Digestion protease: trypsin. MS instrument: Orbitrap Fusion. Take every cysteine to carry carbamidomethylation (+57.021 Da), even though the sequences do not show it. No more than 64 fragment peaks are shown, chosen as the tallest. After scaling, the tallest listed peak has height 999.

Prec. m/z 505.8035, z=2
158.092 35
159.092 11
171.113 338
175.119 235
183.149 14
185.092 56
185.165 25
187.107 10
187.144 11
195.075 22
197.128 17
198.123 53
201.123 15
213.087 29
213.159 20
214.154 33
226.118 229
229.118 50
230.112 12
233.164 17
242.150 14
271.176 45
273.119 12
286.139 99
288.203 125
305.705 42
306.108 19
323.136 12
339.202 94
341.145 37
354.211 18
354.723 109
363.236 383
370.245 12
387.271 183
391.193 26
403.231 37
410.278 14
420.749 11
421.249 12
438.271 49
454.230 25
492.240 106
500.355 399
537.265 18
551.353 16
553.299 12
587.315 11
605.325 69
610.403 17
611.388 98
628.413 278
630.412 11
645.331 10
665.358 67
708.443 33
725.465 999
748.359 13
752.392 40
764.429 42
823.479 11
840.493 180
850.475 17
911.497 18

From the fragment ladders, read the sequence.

Precursor at m/z 505.8035 and 2+, hence neutral mass 1009.592 Da.

For the y series, read from the C-terminus and start from water plus a proton (19.018):
y1 175.119: +156.101 = R
y2 288.203: +113.084 = L/I
y3 387.271: +99.068 = V
y4 500.355: +113.084 = L/I
y5 628.413: +128.058 = Q
y6 725.465: +97.052 = P
y7 840.493: +115.028 = D
MH+ exceeds the last y ion by 170.11, corresponding to possibly A + V, or G + L/I (order not shown)

Stepping through the b ions from the N-terminus, beginning from a proton (1.007):
b2 171.113: +170.106 = possibly A + V, or G + L/I (order not shown)
b3 286.139: +115.026 = D

These singly charged ions give only part of the sequence: [170.106]DPQLVLR. Each L may be isoleucine.

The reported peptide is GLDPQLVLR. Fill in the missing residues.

170.106: GL, 170.106 by calculation
Whole peptide: calculated 1009.592 Da, measured 1009.592.

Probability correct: 99%
Peak annotations:
175.119	y(1)
288.203	y(2)
387.271	y(3)
500.355	y(4)
628.413	y(5)
725.465	y(6)
363.236	y(6)^2
840.493	y(7)
420.749	y(7)^2
171.113	b(2)
286.139	b(3)
158.092	y(1)-NH3
271.176	y(2)-NH3
370.245	y(3)-NH3
611.388	y(5)-NH3
708.443	y(6)-NH3
354.723	y(6)-NH3^2
185.092	int. DP-CO
185.165	int. LV-CO
198.123	int. PQ-CO
201.123	int. LD-CO
213.087	int. DP
213.159	int. LV
214.154	int. QL-CO
226.118	int. PQ
229.118	int. LD
242.150	int. QL
339.202	int. PQL
341.145	int. DPQ
438.271	int. PQLV
454.230	int. LDPQ
551.353	int. PQLVL
Probably mixed in: KPAGPVDVFLTTDR [z=3] - b(4) 354.211, y(3) 391.193, y(4) 492.240, y(5) 605.325, b(7) 665.358, y(6) 752.392, b(8) 764.429, b(9) 911.497